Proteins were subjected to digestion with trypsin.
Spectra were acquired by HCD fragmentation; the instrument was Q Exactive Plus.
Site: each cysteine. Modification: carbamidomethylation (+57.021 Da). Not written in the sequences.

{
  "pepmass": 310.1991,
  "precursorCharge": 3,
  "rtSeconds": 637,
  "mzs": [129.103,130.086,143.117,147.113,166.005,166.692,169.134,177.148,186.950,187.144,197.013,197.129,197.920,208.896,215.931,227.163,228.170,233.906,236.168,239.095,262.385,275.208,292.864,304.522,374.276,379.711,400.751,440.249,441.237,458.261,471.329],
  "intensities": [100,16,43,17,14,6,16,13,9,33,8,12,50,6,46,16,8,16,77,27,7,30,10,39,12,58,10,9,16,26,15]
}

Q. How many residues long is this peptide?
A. Number of residues: 8.

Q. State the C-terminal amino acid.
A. K, that is, lysine.

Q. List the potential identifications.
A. KTLDPVKK 0.99

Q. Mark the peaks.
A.
ion	m/z
y1	147.11
y2	275.21
y3	374.28
y4	471.33
y4^2+	236.17
y7^2+	400.75
b4	458.26
y1-H2O	129.10
y1-NH3	130.09
b4-H2O	440.25
b4-NH3	441.24
precursor-NH3^3+	304.52